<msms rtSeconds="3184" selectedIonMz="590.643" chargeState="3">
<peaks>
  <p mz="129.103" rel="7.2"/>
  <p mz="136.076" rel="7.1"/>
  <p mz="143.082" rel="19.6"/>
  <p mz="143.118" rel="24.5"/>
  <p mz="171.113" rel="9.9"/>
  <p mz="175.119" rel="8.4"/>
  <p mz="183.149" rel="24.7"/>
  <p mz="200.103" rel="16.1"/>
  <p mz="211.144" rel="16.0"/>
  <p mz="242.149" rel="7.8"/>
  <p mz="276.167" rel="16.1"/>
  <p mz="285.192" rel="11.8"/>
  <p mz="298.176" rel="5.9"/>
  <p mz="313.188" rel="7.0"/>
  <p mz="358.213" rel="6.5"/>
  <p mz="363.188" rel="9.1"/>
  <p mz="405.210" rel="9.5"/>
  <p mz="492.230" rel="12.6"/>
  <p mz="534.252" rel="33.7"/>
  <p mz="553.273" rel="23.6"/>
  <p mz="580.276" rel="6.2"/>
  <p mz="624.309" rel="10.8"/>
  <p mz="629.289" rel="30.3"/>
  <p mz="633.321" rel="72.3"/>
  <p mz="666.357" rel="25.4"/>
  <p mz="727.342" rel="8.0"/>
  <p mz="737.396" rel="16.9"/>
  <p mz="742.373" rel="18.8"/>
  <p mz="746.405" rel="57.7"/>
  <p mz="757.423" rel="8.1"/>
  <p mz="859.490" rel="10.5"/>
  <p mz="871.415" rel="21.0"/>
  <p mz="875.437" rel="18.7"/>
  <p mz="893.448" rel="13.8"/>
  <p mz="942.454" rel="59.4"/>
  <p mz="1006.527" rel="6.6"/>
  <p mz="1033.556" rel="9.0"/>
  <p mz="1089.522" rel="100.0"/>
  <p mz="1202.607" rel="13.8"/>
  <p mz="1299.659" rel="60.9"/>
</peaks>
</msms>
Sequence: AAGIASPLFAEIHESEK
Confidence: 0.99
Modifications: none
Formula: C79H124N20O26
Calculated monoisotopic mass: 1768.8996 Da
Explained intensity: 57%
Bond coverage: 12 of 16
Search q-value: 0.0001
Annotated peaks: {"y1-H2O": 129.103, "b2": 143.082, "internal-GI-CO": 143.118, "internal-GI": 171.113, "internal-PL-CO": 183.149, "b3": 200.103, "internal-PL": 211.144, "internal-AGI": 242.149, "a4": 285.192, "internal-SPL": 298.176, "b4": 313.188, "internal-PLF": 358.213, "y3": 363.188, "y4": 492.230, "y5": 629.289, "y6": 742.373, "y7": 871.415, "y8": 942.454, "y9": 1089.522, "y10": 1202.607, "y11": 1299.659}
Apparently also in the isolation window: GSHSLAIASSLLVEETR (3+), giving y1 175.119, y2 276.167, y3 405.210, y4 534.252, b6 553.273, y5 633.321, b7 666.357, b8 737.396, y6 746.405, y7 859.490, y9 1033.556

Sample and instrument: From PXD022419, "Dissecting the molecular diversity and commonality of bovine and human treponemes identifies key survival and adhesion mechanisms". Conditions of this sample: organism: Treponema phagedenis; material: cell pellet. Enzyme used for proteolysis: trypsin. Instrument | Q Exactive.